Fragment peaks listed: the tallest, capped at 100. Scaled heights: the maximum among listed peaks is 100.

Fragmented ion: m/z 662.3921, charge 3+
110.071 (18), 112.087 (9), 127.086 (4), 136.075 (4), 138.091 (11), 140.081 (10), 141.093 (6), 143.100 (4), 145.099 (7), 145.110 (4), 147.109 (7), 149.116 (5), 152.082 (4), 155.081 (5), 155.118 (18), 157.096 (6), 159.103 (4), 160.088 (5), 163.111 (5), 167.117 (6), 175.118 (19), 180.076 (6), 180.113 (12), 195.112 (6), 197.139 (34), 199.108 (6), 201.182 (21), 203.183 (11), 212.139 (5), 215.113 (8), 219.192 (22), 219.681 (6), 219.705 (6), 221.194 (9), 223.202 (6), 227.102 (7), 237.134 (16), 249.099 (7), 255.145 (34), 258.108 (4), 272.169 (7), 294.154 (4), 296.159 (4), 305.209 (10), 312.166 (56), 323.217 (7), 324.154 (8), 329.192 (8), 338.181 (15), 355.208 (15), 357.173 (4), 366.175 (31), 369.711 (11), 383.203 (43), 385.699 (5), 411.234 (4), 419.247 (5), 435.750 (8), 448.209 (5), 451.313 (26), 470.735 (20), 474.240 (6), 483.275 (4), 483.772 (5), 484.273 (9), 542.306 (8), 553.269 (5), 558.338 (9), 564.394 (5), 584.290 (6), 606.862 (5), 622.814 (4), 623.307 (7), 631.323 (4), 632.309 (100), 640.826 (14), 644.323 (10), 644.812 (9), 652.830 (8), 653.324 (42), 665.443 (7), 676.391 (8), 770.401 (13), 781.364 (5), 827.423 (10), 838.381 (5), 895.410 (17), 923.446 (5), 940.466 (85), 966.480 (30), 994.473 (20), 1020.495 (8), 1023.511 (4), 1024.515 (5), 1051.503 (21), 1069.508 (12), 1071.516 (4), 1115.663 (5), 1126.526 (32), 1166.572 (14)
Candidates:
- NK[iTRAQ8plex]EPPPPQQTIK[iTRAQ8plex] (70%)
Observed mass: 1984.154 Da
Peak assignments: 451.313 -> y1; 305.209 -> tag ion; 558.338 -> y7(2+); 484.273 -> b6(2+); 435.750 -> b5(2+); 676.391 -> b3; 665.443 -> y3; 1115.663 -> y7; 606.862 -> y8(2+); 564.394 -> y2

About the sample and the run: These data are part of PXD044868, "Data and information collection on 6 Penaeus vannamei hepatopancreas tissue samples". Biological source: Penaeus vannamei. Sample details: material: hepatopancreas; treatment: white spot syndrome virus infection; time: 12 h post infection. The enzyme used for digestion was trypsin. The measurements were made on Q Exactive HF.